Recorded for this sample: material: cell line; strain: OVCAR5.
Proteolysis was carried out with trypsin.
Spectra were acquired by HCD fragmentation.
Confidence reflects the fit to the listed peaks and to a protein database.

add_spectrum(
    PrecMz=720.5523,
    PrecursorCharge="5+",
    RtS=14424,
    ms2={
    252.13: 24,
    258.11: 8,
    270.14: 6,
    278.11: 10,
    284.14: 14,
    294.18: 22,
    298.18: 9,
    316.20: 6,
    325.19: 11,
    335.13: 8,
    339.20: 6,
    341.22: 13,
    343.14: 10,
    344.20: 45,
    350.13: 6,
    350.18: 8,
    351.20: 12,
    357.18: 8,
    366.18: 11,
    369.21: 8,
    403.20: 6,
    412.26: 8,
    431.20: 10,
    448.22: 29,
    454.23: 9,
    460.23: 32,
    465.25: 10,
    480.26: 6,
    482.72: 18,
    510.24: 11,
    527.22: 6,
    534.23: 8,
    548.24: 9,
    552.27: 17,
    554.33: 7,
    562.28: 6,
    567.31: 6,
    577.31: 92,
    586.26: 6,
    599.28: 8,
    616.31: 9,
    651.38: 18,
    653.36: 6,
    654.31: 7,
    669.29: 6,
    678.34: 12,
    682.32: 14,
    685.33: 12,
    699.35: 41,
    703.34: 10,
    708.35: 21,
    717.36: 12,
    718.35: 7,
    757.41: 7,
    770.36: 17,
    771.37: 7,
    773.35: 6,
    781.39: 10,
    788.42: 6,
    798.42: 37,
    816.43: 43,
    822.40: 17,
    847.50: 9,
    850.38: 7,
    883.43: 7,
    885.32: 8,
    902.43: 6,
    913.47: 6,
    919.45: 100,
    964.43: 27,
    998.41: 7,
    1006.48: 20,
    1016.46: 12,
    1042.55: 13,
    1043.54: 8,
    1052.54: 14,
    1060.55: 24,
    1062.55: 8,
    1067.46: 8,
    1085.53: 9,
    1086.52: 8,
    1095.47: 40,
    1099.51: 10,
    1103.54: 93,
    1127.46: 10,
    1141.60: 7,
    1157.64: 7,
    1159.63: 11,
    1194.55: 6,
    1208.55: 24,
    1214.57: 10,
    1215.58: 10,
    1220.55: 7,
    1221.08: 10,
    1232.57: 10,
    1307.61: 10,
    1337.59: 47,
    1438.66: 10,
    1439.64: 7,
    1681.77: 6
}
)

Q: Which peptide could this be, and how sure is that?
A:
* IGYNPATVPFVPISGWHGDNMLEPSPNMPWFK - confident, 99%

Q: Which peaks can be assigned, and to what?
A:
* 252.13 = int PAT-H2O
* 270.14 = int PAT
* 278.11 = int YN
* 284.14 = int PW
* 294.18 = y2
* 298.18 = int TVP
* 335.13 = int GYN
* 343.14 = int PNM
* 344.20 = int VPF
* 369.21 = int PATV
* 431.20 = int PWF
* 448.22 = b4
* 460.23 = y7++
* 480.26 = y3
* 527.22 = int PSPNM
* 552.27 = y9++
* 577.31 = y4
* 599.28 = b6-NH3
* 616.31 = b6
* 678.34 = int PISGWH
* 699.35 = b7-H2O
* 708.35 = y5
* 717.36 = b7
* 773.35 = int PNMPWF
* 798.42 = b8-H2O
* 816.43 = b8
* 822.40 = y6
* 902.43 = y7-NH3
* 913.47 = b9
* 919.45 = y7
* 1006.48 = y8
* 1060.55 = b10
* 1085.53 = y9-H2O
* 1086.52 = y9-NH3
* 1103.54 = y9
* 1141.60 = b11-H2O
* 1214.57 = y10-H2O
* 1215.58 = y10-H2O isotope
* 1220.55 = y21++
* 1232.57 = y10